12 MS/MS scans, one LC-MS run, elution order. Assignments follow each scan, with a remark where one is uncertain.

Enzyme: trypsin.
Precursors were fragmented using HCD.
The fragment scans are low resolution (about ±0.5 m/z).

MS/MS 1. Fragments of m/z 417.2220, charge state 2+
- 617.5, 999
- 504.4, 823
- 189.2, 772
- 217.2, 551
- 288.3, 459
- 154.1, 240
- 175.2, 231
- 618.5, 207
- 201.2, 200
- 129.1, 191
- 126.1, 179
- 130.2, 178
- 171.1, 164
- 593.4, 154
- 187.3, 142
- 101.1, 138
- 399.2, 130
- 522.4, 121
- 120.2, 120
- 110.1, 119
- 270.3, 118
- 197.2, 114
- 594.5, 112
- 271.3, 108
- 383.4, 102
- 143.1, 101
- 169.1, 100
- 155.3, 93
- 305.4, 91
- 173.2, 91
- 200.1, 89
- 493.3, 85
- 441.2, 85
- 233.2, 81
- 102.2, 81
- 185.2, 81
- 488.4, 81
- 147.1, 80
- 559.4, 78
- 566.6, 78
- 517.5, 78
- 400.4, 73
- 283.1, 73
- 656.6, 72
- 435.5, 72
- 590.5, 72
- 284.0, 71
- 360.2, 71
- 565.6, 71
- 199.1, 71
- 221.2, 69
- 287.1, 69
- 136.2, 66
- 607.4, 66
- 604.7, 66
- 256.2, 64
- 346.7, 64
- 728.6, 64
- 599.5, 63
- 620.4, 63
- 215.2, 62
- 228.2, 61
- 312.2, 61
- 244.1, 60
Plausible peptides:
* SEISELR 0.55
* SEITDLR 0.10
* something unlisted 0.35
Fragment assignments for the leading candidate: 175.2 = y1; 189.2 = a2; 199.1 = b2-18; 217.2 = b2; 270.3 = y2-18; 288.3 = y2; 312.2 = b3-18; 504.4 = y4; 599.5 = y5-18; 617.5 = y5; 618.5 = y5 isotope

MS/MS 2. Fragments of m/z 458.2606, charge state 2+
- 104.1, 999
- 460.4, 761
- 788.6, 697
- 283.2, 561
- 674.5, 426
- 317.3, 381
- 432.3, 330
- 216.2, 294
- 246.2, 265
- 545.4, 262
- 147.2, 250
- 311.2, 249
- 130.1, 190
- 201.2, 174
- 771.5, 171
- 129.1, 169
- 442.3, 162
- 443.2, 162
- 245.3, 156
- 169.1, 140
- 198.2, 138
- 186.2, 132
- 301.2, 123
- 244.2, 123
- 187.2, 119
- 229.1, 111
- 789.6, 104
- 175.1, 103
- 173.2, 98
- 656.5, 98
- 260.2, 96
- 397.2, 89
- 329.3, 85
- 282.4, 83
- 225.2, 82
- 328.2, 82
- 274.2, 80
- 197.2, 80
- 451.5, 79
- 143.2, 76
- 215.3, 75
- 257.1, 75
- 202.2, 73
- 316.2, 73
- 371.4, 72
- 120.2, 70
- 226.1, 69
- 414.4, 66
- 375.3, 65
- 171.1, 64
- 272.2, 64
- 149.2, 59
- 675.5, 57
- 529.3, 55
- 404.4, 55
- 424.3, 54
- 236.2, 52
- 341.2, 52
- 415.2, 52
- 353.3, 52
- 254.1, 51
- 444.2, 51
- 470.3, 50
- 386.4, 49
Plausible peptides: none found

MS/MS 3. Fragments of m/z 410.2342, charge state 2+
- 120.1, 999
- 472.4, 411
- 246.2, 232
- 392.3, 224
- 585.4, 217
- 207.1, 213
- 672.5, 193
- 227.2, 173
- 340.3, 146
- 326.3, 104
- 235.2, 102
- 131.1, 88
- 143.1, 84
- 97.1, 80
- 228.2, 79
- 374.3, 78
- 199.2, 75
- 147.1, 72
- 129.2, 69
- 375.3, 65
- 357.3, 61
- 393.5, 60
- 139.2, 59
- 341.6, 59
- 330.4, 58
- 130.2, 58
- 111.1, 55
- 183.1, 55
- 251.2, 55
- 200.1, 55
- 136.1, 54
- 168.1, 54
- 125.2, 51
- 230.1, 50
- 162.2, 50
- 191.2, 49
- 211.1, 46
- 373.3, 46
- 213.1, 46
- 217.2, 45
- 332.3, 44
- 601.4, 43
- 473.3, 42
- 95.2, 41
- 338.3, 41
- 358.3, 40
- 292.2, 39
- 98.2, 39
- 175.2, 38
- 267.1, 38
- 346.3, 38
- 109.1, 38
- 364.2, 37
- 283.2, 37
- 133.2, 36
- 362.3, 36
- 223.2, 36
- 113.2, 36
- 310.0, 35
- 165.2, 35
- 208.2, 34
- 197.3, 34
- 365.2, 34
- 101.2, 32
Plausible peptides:
* FSLPEVK 0.95
Modifications: none; Calculated monoisotopic mass: 818.4538 Da; Share of listed intensity explained: 29%; Bonds covered: 5 of 6; Species: Deinococcus radiodurans
Fragment assignments: 129.2 = y1-18; 207.1 = a2; 217.2 = b2-18; 235.2 = b2; 246.2 = y2; 357.3 = y3-18; 375.3 = y3; 472.4 = y4; 473.3 = y4 isotope; 585.4 = y5; 672.5 = y6

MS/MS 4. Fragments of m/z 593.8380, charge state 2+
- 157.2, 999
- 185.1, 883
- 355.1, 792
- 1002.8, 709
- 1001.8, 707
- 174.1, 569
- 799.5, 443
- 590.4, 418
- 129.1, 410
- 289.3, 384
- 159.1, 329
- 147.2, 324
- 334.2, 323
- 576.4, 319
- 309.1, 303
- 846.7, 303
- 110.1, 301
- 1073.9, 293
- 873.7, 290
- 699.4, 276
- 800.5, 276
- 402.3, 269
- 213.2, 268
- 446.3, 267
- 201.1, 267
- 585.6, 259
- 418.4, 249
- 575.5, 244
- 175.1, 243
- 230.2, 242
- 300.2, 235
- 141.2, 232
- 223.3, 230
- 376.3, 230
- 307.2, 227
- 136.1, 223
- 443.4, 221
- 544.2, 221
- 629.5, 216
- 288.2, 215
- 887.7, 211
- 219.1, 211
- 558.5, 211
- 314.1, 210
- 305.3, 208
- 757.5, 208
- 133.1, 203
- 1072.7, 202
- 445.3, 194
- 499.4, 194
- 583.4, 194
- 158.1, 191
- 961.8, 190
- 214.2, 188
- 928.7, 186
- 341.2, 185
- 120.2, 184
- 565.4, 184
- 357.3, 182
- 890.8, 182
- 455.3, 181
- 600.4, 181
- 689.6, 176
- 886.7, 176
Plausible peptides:
* IAESINIALDK 0.50
* something unlisted 0.50
Fragment assignments: 129.1 = y1-18; 147.2 = y1; 157.2 = a2; 185.1 = b2; 314.1 = b3; 357.3 = y3-18; 446.3 = y4; 873.7 = y8; 1002.8 = y9; 1073.9 = y10

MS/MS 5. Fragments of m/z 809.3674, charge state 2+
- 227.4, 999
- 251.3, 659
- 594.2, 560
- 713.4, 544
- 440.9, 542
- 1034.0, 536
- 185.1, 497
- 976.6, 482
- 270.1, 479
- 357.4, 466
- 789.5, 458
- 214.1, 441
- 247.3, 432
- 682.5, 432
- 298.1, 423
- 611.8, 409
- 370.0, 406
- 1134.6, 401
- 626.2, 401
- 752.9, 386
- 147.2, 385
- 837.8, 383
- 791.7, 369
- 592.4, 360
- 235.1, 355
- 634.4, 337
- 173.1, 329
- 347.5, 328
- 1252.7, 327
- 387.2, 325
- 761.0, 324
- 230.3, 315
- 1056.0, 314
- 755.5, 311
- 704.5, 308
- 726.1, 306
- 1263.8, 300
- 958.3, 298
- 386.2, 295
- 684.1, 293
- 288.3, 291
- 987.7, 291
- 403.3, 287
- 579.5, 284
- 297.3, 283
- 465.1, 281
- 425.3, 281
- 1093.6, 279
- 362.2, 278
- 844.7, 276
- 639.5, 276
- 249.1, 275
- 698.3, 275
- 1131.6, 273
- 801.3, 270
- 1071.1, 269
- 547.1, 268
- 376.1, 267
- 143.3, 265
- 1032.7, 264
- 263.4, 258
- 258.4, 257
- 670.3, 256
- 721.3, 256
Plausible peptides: no reliable match

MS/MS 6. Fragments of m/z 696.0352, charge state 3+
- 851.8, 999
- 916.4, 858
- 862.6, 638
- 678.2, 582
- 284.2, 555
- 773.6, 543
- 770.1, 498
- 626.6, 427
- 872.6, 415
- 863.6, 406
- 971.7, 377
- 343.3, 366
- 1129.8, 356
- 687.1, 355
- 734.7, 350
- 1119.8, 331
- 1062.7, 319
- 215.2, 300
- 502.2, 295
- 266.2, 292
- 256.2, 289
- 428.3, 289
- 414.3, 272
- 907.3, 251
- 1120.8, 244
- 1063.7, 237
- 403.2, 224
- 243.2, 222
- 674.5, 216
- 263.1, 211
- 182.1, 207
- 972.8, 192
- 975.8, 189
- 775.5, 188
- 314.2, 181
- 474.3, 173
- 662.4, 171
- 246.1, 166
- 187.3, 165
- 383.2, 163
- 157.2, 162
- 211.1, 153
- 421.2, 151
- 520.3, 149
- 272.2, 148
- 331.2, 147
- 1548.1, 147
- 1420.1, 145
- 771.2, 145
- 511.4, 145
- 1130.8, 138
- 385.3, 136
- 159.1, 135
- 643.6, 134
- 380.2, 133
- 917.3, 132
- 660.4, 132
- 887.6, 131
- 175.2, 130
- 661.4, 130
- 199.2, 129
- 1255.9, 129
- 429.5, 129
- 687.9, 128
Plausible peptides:
* AAIEYAIANDRDSVTLVHK 0.98
Modifications: none; Calculated monoisotopic mass: 2085.0855 Da; Share of listed intensity explained: 32%; Bonds covered: 7 of 18
Fragment assignments: 256.2 = b3; 266.2 = y2-18; 284.2 = y2; 383.2 = y3; 385.3 = b4; 520.3 = a5; 678.2 = y12^2; 687.1 = b13-18^2; 734.7 = y13^2; 770.1 = y14^2; 775.5 = a8; 851.8 = y15^2; 916.4 = y16^2

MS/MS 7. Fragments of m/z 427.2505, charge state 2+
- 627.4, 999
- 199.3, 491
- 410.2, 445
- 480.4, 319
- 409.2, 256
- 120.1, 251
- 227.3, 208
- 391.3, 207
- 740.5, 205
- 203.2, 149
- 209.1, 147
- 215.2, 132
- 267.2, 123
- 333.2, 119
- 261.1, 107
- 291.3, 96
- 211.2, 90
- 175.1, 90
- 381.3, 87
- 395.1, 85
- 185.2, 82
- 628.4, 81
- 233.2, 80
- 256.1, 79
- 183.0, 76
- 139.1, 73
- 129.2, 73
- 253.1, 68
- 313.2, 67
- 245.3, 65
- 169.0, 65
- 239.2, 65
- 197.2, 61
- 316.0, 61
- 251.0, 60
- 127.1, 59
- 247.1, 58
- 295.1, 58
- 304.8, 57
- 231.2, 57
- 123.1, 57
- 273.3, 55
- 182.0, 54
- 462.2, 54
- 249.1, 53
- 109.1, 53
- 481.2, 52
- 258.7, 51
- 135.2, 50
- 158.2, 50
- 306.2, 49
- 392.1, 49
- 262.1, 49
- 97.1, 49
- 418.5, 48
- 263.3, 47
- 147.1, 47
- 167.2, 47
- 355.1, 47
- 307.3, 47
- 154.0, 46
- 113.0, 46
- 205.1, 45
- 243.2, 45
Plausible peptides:
* ILFFTGR 0.90
Modifications: none; Calculated monoisotopic mass: 852.4858 Da; Share of listed intensity explained: 45%; Bonds covered: 5 of 6; Species: Deinococcus radiodurans
Fragment assignments: 120.1 = F immonium; 158.2 = y1-17; 175.1 = y1; 199.3 = a2; 209.1 = b2-18; 215.2 = y2-17; 227.3 = b2; 333.2 = y3; 462.2 = y4-18; 480.4 = y4; 481.2 = y4 isotope; 627.4 = y5; 628.4 = y5 isotope; 740.5 = y6

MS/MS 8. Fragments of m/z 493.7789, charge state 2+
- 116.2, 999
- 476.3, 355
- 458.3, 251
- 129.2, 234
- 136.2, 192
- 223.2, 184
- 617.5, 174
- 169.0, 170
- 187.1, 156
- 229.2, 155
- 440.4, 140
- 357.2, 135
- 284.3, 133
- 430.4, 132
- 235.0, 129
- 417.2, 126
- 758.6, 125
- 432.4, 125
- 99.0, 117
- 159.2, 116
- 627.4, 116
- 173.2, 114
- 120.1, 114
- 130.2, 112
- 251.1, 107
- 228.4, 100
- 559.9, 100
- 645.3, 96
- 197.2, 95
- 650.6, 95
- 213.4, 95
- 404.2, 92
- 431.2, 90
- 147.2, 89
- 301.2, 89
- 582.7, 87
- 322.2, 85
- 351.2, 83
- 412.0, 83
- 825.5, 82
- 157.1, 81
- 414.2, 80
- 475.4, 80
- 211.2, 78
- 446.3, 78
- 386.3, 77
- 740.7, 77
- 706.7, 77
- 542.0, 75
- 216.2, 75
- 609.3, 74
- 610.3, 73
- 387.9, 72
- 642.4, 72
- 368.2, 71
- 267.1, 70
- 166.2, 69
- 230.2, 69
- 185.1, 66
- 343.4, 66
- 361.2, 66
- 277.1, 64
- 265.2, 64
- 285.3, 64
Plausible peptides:
* ATQGSSLLIP 0.85
* something unlisted 0.15
Modifications: none; Calculated monoisotopic mass: 985.5444 Da; Share of listed intensity explained: 25%; Bonds covered: 5 of 9
Fragment assignments: 116.2 = y1; 173.2 = b2; 211.2 = y2-18; 229.2 = y2; 284.3 = b3-17; 301.2 = b3; 627.4 = b7-18; 645.3 = b7; 740.7 = b8-18; 758.6 = b8

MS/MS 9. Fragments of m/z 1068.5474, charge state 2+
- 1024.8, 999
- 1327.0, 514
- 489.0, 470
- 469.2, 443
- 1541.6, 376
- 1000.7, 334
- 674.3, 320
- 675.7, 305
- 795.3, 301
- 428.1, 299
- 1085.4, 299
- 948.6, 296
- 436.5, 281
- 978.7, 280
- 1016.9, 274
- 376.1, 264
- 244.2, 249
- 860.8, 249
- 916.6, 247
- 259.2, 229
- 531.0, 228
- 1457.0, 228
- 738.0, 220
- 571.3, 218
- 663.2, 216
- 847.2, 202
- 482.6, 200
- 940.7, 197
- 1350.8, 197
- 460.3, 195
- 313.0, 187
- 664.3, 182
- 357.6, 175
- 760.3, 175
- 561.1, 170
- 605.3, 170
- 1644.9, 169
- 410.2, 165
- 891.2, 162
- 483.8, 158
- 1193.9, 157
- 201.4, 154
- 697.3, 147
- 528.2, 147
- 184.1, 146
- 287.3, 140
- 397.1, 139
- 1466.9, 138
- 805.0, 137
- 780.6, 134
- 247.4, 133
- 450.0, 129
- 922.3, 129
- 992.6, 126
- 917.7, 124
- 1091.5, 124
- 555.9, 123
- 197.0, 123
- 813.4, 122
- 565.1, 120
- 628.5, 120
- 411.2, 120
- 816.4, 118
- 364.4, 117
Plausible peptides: none found

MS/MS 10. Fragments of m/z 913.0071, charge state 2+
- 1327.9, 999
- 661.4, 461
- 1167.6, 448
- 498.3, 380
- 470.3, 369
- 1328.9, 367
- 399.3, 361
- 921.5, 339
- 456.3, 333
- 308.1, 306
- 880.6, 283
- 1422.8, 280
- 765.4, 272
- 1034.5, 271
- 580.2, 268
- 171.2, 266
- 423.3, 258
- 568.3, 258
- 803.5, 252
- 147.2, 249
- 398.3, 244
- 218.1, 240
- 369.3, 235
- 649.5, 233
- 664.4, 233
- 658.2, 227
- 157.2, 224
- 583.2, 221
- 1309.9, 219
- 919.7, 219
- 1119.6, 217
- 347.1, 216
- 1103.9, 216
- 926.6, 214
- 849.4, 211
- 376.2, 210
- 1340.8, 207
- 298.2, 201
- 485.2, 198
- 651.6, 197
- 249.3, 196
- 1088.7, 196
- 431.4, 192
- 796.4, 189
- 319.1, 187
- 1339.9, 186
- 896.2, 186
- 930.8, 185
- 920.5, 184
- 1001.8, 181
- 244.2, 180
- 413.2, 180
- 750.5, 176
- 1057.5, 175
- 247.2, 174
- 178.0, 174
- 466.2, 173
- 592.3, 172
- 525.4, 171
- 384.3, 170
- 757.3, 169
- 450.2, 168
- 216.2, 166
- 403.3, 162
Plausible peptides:
* AVVEVPASAAGTIEAVNVK 0.50
* something unlisted 0.50
Fragment assignments: 147.2 = y1; 171.2 = b2; 399.3 = b4; 498.3 = b5; 664.4 = y14^2; 1327.9 = y14; 1328.9 = y14 isotope

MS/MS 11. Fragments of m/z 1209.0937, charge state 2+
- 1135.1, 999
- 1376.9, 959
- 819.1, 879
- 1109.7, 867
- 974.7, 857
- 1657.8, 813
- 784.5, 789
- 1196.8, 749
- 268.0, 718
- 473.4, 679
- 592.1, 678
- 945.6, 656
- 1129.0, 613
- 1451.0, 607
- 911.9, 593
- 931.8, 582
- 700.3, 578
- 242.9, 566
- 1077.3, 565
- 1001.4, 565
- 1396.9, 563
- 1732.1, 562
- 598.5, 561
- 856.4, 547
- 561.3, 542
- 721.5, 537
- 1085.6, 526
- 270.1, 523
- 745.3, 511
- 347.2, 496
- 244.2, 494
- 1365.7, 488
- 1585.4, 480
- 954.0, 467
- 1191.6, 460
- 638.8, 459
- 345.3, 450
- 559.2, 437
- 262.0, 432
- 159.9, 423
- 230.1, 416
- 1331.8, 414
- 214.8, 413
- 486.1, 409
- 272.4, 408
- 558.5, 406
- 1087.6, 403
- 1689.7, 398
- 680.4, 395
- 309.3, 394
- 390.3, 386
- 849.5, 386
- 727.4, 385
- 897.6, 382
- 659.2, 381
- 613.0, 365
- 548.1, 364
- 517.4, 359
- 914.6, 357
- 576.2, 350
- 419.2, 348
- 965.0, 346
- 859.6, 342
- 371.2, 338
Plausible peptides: unassigned

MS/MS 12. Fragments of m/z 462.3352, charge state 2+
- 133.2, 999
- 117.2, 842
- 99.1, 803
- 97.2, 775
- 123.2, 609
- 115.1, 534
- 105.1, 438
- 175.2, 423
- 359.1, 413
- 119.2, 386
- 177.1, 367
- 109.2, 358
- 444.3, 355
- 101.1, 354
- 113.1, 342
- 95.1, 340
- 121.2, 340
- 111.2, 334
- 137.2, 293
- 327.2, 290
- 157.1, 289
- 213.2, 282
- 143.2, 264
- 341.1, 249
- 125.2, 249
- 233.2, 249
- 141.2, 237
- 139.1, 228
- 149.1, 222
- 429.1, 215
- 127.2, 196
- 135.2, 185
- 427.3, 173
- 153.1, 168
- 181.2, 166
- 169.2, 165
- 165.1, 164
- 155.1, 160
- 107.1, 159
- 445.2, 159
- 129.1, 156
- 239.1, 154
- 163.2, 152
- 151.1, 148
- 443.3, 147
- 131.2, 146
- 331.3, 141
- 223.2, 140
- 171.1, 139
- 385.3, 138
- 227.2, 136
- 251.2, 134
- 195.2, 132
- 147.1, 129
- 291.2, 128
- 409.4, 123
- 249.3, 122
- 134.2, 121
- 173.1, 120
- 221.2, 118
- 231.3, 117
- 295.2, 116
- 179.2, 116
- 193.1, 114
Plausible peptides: none found